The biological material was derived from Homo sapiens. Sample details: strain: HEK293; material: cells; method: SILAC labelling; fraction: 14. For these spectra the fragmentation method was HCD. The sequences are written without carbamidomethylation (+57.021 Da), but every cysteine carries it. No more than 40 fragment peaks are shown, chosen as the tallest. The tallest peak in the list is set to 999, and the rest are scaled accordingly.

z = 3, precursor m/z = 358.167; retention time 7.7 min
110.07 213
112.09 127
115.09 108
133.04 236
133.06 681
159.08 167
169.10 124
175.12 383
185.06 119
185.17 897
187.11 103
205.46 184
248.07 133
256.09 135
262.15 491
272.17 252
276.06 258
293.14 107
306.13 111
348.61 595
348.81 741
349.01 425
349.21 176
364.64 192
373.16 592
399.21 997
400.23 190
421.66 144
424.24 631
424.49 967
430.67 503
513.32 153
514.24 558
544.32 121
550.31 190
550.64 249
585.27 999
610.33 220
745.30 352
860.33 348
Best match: LVDCADHSR
Estimated probability: 0.99
Alternative assignments: none in contention
Mods: only the fixed ones
Calculated monoisotopic mass: 1071.4767 Da
Matched intensity: 53%
Bond coverage: 7 of 8
Residues whose order the peaks leave open: L1-V2
Ions assigned: 110.07 (Imm-H); 112.09 (Imm-R-NH3); 133.04 (Imm-C(cam)); 175.12 (y1); 185.17 (a2); 248.07 (int DC-CO); 262.15 (y2); 276.06 (int DC); 293.14 (y5++); 364.64 (y6-NH3++); 373.16 (y6++); 399.21 (y3); 421.66 (y7-H2O++); 430.67 (y7++); 514.24 (y4); 585.27 (y5); 745.30 (y6); 860.33 (y7)